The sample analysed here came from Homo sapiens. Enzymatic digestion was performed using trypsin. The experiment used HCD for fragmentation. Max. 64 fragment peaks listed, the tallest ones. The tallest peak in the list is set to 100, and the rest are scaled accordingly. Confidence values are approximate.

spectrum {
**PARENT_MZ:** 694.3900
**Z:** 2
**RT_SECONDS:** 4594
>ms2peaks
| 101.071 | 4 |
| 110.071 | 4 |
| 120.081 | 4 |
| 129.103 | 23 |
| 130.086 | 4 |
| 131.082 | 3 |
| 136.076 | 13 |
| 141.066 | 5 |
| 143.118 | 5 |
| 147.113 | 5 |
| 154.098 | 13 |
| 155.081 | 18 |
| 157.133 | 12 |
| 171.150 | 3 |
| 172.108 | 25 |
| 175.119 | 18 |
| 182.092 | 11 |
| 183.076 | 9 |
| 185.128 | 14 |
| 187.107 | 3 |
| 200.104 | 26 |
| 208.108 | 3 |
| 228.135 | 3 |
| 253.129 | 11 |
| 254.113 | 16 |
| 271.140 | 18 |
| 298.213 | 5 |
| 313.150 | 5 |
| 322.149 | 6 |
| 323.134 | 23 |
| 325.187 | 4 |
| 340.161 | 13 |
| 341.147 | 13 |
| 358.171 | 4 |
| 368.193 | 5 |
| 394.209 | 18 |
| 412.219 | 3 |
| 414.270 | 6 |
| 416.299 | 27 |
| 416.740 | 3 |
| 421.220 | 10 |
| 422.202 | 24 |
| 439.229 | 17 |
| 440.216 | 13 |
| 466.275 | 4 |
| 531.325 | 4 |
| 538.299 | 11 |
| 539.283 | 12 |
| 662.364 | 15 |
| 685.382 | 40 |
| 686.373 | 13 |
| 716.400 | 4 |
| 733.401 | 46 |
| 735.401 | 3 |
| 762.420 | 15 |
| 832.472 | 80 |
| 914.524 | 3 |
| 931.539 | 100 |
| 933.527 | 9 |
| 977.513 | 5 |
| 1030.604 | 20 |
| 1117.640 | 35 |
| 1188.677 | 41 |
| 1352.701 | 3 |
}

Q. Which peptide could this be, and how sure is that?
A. QAASVVVAMDKLR
Match confidence: 99%

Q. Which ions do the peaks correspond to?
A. a1 (101.07), a2 (172.11), y1 (175.12), b2-H2O (182.09), b2-NH3 (183.08), int. SV (187.11), b2 (200.10), b3-H2O (253.13), b3-NH3 (254.11), b3 (271.14), int. VVV (298.21), b4-H2O (340.16), b4-NH3 (341.15), b4 (358.17), y3 (416.30), y7++ (416.74), b5-H2O (439.23), b5-NH3 (440.22), y8++ (466.28), y4 (531.33), b6-H2O (538.30), b6-NH3 (539.28), y5 (662.36), p-H2O++ (685.38), y6 (733.40), y7 (832.47), y8-NH3 (914.52), y8 (931.54), y9 (1030.60), y10 (1117.64), y11 (1188.68)